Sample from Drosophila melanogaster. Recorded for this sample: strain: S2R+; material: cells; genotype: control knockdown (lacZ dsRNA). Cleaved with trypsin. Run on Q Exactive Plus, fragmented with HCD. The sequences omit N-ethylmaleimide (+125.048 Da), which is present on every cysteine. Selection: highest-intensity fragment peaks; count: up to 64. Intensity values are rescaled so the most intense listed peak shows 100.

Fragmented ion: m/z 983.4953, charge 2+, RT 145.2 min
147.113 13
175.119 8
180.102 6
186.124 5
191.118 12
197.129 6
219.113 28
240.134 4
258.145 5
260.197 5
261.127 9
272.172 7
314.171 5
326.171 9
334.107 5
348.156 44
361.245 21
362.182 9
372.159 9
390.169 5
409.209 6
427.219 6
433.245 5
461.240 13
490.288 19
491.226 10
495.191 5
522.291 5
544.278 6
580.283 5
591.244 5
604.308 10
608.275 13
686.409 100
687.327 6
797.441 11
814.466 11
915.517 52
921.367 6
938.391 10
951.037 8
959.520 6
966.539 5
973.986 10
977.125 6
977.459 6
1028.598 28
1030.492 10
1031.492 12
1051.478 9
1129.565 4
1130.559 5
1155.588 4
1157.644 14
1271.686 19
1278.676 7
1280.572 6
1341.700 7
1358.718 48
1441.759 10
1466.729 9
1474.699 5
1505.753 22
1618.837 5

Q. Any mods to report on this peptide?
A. Yes. On the peptide: oxidation on M5.

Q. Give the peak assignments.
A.
m/z 147.113: y1
m/z 260.197: y2
m/z 361.245: y3
m/z 490.288: y4
m/z 686.409: y6
m/z 814.466: y7
m/z 915.517: y8
m/z 1028.598: y9
m/z 1157.644: y10
m/z 1271.686: y11
m/z 1358.718: y12
m/z 1505.753: y13
m/z 1618.837: y14
m/z 219.113: b2
m/z 348.156: b3
m/z 461.240: b4
m/z 608.275: b5
m/z 938.391: b8
m/z 1051.478: b9
m/z 797.441: y7-NH3
m/z 1341.700: y12-NH3
m/z 1441.759: y13-CH4SO
m/z 544.278: b5-CH4SO
m/z 921.367: b8-NH3
m/z 191.118: a2
m/z 433.245: a4
m/z 580.283: a5
m/z 197.129: internal PV
m/z 261.127: internal LM[Oxidation]
m/z 314.171: internal AEL
m/z 326.171: internal PVE
m/z 372.159: internal ELM[Oxidation]-H2O
m/z 390.169: internal ELM[Oxidation]
m/z 427.219: internal PVET

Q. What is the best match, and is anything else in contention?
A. FAELM[Oxidation]SNEITQPVETIK (very strong)